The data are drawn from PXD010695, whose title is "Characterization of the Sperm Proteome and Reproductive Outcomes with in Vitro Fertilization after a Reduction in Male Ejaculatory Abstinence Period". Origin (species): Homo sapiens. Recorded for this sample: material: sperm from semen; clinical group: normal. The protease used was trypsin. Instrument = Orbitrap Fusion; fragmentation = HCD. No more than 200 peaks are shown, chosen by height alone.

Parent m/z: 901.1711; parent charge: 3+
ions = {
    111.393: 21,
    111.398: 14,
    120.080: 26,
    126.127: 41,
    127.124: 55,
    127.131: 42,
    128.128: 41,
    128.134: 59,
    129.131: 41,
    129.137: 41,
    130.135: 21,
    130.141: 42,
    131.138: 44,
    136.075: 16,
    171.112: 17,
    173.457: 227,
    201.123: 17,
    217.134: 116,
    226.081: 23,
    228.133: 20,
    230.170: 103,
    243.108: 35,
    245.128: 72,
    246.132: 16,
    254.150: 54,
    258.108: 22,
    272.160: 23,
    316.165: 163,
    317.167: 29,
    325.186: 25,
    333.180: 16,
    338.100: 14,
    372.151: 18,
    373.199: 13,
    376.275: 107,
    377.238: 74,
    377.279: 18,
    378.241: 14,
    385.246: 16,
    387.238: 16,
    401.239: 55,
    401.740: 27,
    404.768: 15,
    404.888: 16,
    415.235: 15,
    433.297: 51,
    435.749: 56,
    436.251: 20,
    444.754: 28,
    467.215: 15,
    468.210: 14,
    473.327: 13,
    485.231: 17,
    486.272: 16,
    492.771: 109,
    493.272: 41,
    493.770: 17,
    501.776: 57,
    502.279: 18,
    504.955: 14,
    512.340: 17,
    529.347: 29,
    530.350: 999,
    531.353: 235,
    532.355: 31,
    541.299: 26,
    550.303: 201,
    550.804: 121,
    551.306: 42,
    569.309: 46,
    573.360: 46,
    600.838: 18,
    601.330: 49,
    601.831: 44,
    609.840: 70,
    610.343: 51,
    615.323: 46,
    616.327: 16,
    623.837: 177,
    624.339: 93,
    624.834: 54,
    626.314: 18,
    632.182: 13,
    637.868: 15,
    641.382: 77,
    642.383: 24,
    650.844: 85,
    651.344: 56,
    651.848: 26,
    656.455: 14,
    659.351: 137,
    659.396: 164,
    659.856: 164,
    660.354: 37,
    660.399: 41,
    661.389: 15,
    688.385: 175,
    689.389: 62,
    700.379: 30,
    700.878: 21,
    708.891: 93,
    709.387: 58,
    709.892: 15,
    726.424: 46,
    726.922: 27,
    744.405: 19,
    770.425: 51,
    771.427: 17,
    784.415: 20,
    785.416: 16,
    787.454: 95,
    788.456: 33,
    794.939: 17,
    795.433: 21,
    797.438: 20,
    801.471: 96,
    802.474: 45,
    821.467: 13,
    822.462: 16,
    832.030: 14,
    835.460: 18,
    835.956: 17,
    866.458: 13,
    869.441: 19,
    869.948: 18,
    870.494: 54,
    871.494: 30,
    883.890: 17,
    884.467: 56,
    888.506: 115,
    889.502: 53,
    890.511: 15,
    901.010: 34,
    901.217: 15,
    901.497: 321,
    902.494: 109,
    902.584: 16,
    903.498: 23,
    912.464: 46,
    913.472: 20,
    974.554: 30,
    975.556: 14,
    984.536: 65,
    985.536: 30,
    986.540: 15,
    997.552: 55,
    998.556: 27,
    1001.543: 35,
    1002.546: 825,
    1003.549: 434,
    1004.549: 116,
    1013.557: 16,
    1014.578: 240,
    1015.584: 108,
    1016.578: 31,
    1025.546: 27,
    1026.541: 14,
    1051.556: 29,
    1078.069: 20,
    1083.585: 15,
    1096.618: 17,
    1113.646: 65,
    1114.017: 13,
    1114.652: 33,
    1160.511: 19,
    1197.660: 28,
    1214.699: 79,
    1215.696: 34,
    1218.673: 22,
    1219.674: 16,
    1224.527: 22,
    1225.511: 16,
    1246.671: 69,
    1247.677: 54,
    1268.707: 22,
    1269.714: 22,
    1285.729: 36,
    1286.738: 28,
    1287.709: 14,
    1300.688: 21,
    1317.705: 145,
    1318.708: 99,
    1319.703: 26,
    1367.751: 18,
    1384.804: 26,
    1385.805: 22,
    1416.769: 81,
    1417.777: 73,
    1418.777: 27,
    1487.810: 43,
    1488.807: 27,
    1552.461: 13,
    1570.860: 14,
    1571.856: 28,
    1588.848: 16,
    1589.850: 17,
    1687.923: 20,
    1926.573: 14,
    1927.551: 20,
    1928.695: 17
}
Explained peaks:
mz,ion
376.275,y1 +K[+229.1629]
433.297,y2 +G
530.350,y3 +P
659.396,y4 +E
787.454,y5 +Q
1014.578,y7 +LN
1113.646,y8 +V
1214.699,y9 +T
1285.729,y10 +A
1384.804,y11 +V
377.238,b1 +[+229.1629]-F
573.360,b3 +PV
688.385,b4 +D
801.471,b5 +L
888.506,b6 +S
1002.546,b7 +N
1246.671,b9 +PF
1317.705,b10 +A
1416.769,b11 +V
1487.810,b12 +A
1588.848,b13 +T
1687.923,b14 +V
512.340,y3-H2O
641.382,y4-H2O
770.425,y5-NH3
884.467,y6-NH3
997.552,y7-NH3
1096.618,y8-NH3
1197.660,y9-NH3
1268.707,y10-NH3
870.494,b6-H2O
984.536,b7-H2O
1300.688,b10-NH3
1570.860,b13-H2O
974.554,a7
1218.673,a9
171.112,int. AV
201.123,int. LS
217.134,int. PF-CO
228.133,int. LN
243.108,int. NQ
245.128,int. PF
254.150,int. VAT-H2O
258.108,int. QE
272.160,int. VAT
316.165,int. PFA
372.151,int. NQE
385.246,int. ATVL
415.235,int. PFAV
486.272,int. PFAVA
626.314,int. PVDLSN
120.080,Imm-F
230.170,cleaved tag
126.127,reporter
127.124,reporter
127.131,reporter
128.128,reporter
128.134,reporter
129.131,reporter
129.137,reporter
130.135,reporter
130.141,reporter
131.138,reporter
246.132,int. PF 13C
317.167,int. PFA 13C
377.279,y1 13C
378.241,b1 13C
531.353,y3 13C
532.355,y3 13C2
642.383,y4-H2O 13C
660.399,y4 13C
689.389,b4 13C
771.427,y5-NH3 13C
788.456,y5 13C
802.474,b5 13C
871.494,b6-H2O 13C
889.502,b6 13C
890.511,b6 13C2
975.556,a7 13C
985.536,b7-H2O 13C
986.540,b7-H2O 13C2
998.556,y7-NH3 13C
1003.549,b7 13C
1004.549,b7 13C2
1015.584,y7 13C
1016.578,y7 13C2
1114.652,y8 13C
1215.696,y9 13C
1219.674,a9 13C
1247.677,b9 13C
1269.714,y10-NH3 13C
1286.738,y10 13C
1318.708,b10 13C
1319.703,b10 13C2
1385.805,y11 13C
1417.777,b11 13C
1418.777,b11 13C2
1488.807,b12 13C
1589.850,b13 13C
Leading candidate: [+229.1629]-FPVDLSNPFAVATVLNQEPGK[+229.1629]
How sure: 99%
Modifications: a TMT 6/10/11-plex tag on the N-terminus and a TMT 6/10/11-plex tag on K21
Monoisotopic mass: 2700.4892 Da
Mass error: +0.8 ppm
Explained intensity: 64%
Bonds covered: 17 of 20
Protein match: Cilia- and flagella-associated protein 221 (CFAP221, Q4G0U5)
Organism: Homo sapiens
Measured neutral mass: 2700.491 Da
Residues the ladder does not order: P2-V3, P8-F9, L15-N16